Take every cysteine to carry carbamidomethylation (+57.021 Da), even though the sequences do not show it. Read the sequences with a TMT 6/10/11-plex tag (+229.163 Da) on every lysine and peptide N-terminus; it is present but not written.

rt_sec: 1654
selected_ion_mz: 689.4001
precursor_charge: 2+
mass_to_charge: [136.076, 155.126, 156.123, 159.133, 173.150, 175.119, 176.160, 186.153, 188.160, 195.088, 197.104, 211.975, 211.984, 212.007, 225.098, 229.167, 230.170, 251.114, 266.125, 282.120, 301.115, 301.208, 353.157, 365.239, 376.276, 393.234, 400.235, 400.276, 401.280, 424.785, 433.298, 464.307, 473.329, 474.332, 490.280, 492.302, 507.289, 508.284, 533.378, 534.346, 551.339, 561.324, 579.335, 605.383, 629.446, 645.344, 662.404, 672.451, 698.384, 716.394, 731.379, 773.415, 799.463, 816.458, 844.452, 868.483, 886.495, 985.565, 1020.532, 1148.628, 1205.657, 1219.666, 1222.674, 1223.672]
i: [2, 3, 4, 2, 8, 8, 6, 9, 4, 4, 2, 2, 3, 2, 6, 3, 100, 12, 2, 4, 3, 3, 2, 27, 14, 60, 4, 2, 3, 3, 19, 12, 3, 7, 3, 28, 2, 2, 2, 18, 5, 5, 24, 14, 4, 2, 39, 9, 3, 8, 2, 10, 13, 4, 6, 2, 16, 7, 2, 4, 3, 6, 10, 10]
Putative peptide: YVSHGATGK (99%)
Formula: C56[13C]8H102N14[15N]2O17
Monoisotopic mass: 1376.7818 Da
Source protein: Argininosuccinate synthase (Ass1, P16460)
Species: Mus musculus
Neutral mass: 1376.786 Da
Order taken from the database: none
Peaks accounted for: 376.276 [y_1+ +K] | 433.298 [y_2+ +G] | 534.346 [y_3+ +T] | 605.383 [y_4+ +A] | 662.404 [y_5+ +G] | 799.463 [y_6+ +H] | 400.235 [y_6++] | 886.495 [y_7+ +S] | 985.565 [y_8+ +V] | 393.234 [b_1+ +Y] | 492.302 [b_2+ +V] | 579.335 [b_3+ +S] | 716.394 [b_4+ +H] | 773.415 [b_5+ +G] | 844.452 [b_6+ +A] | 868.483 [y_7-H2O+] | 561.324 [b_3-H2O+] | 698.384 [b_4-H2O+] | 365.239 [a_1+] | 464.307 [a_2+] | 551.339 [a_3+] | 816.458 [a_6+] | 195.088 [internal HG] | 197.104 [internal SH-CO] | 225.098 [internal SH] | 266.125 [internal HGA] | 282.120 [internal SHG] | 353.157 [internal SHGA] | 136.076 [Imm-Y] | 230.170 [cleaved tag]

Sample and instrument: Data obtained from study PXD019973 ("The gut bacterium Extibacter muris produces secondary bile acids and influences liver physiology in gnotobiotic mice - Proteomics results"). Taxonomy: Mus musculus. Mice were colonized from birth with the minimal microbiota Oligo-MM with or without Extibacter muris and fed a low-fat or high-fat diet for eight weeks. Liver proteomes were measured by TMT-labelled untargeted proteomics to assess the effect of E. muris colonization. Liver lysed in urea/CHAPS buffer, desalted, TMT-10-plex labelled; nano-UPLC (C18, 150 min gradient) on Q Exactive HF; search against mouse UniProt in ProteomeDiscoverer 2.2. Digestion of the proteins employed trypsin. The mass spectrometer was Q Exactive HF.